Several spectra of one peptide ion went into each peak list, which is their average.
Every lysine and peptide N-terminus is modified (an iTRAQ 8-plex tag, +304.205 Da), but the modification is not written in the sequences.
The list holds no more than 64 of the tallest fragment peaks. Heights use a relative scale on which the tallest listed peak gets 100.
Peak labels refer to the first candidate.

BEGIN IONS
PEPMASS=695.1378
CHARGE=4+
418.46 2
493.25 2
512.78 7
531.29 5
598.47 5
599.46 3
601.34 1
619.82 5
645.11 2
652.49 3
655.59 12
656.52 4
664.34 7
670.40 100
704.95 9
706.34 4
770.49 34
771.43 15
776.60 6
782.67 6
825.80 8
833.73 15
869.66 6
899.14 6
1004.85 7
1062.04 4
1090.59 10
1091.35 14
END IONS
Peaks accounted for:
  598.47 y2
  655.59 y3
  770.49 y4
  869.66 y5
  418.46 b1
  531.29 b2
  512.78 b7(2+)
  704.95 b11(2+)
  833.73 b14(2+)
  1004.85 b17(2+)
  1062.04 b18(2+)
  1090.59 b19(2+)
  656.52 y3 13C
  771.43 y4 13C
Likeliest peptide: ILGHEAVGVVESIGENVDGFK (90%)
Bond coverage: 9 of 20; Residues the ladder does not order: G3-V7, G8-E11, S12-G14, E15-N16, F20-K21

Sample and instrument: Organism(s): Arabidopsis thaliana. Frag. method: CID. Fragments were measured at unit resolution, so match them within 0.5 m/z.